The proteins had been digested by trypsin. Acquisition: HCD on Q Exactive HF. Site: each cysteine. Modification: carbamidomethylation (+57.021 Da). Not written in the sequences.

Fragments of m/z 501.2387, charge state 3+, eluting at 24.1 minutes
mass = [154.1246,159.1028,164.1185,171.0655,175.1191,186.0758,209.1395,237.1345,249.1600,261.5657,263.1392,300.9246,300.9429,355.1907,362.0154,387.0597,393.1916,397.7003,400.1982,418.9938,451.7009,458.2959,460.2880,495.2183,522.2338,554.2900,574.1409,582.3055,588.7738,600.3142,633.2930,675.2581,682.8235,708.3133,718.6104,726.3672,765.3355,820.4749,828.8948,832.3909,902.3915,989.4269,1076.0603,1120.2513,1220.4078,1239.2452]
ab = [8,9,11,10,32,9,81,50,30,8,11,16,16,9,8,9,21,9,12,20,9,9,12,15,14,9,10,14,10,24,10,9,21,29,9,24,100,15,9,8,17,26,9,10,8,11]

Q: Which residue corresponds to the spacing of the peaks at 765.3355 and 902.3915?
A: Here the gap is 137.0560, a match for histidine (H) with its residue mass of 137.0589.

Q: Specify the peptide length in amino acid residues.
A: 12 residues.

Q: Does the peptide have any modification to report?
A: No, there is none to report.

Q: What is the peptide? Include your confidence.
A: HVYISHGWESMR
Estimated probability: 99%

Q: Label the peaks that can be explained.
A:
175.1191  y1
209.1395  a2
237.1345  b2
263.1392  int(VY)
393.1916  y3
397.7003  b7++
400.1982  b3
451.7009  y7++
495.2183  y8++
522.2338  y4
582.3055  b5-H2O
600.3142  b5
633.2930  y10++
682.8235  y11++
708.3133  y5
765.3355  y6
902.3915  y7
989.4269  y8